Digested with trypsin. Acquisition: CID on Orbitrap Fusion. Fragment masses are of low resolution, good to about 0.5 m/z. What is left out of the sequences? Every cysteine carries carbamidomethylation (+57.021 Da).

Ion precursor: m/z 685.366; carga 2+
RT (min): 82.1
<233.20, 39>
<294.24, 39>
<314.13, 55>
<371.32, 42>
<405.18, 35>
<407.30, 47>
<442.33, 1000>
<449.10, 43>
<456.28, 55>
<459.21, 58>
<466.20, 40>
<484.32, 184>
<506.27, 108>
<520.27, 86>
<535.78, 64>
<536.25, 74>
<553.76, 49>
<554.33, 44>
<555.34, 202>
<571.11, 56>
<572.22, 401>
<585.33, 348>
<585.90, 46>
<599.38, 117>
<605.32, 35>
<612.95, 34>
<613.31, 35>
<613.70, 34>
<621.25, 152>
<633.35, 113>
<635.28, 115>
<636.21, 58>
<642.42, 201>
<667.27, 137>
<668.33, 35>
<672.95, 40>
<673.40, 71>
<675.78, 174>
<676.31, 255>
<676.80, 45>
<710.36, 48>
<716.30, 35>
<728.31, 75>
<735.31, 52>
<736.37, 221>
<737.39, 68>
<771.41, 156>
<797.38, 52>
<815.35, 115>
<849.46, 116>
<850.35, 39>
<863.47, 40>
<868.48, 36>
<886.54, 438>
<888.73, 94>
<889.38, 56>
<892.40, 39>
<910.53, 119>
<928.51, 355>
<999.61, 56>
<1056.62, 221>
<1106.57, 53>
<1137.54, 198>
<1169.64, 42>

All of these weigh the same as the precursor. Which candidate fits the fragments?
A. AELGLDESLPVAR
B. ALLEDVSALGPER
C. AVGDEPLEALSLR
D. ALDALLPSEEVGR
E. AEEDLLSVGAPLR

A
The counts of b and y ions that match are 16 for A, 3 for B, 1 for C, 7 for D and 3 for E.

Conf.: 0.99
Annotated peaks:
| m/z | ion |
|---|---|
| 314.13 | b3 |
| 371.32 | b4 |
| 442.33 | y4 |
| 456.28 | a5 |
| 484.32 | b5 |
| 555.34 | y5 |
| 585.33 | y11++ |
| 599.38 | b6 |
| 642.42 | y6 |
| 676.31 | precursor-H2O++ |
| 710.36 | b7-H2O |
| 728.31 | b7 |
| 771.41 | y7 |
| 797.38 | b8-H2O |
| 815.35 | b8 |
| 868.48 | y8-H2O |
| 886.54 | y8 |
| 910.53 | b9-H2O |
| 928.51 | b9 |
| 999.61 | y9 |
| 1056.62 | y10 |
| 1106.57 | b11-H2O |
| 1169.64 | y11 |